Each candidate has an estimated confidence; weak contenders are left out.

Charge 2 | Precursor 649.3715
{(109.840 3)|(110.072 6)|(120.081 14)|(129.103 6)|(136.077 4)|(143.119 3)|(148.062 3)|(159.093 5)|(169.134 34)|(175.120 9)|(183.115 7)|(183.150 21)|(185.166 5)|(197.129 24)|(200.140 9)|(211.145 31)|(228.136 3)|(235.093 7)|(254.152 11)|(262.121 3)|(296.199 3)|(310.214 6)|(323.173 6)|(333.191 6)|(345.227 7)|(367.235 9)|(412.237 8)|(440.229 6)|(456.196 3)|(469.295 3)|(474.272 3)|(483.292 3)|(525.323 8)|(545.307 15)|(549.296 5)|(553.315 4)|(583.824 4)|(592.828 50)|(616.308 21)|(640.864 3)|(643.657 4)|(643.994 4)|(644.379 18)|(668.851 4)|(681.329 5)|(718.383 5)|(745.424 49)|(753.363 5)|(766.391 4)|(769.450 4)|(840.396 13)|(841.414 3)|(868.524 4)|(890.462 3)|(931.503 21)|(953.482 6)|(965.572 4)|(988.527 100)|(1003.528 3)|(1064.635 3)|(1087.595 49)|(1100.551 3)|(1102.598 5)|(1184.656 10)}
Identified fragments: 175.12 y1, 345.23 y3, 474.27 y4, 545.31 y5, 644.38 y6, 745.42 y7, 931.50 y8, 988.53 y9, 1087.60 y10, 1184.66 y11, 592.83 y11^2, 211.15 b2, 310.21 b3, 367.24 b4, 553.32 b5, 583.82 y11-18^2, 183.15 a2, 525.32 a5, 169.13 internal PV-28, 197.13 internal PV, 254.15 internal PVG, 440.23 internal PVGW, 159.09 Imm-W
Possible peptides:
1) LPVGWTVAEGLR: 99%
Mods: none
Formula: C60H96N16O16
Precursor mass error: +7.3 ppm
Matched intensity: 70%
Backbone bonds with an ion: 10 of 11
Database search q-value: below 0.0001
Protein: ABC transporter ATP-binding protein (C3Y92_19310, A0A4P6HSY4)
Protein positions: 113-124
Observed mass: 1296.728 Da
Stretches of unproven order: G10-L11
Looks chimeric with: QVGMGLGGFFISHPADGTR, charge 3, m/z 649.66; its peaks: 228.14 b2, 333.19 y3, 616.31 y6, 753.36 y7, 840.40 y8, 953.48 y9, 1100.55 y10

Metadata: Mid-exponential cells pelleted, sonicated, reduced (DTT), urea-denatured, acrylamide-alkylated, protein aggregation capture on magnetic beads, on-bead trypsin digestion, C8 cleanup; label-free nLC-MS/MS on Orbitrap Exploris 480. Conditions of this sample: material: cells; genotype: wild type; treatment: electron donor: methanol; dose: 20 mM; medium: sulfate basal medium with cobalt and vitamin B12; time: mid-exponential phase. Cleavage enzyme: trypsin. Fragmentation was carried out by HCD, with Orbitrap Exploris 480 as the instrument.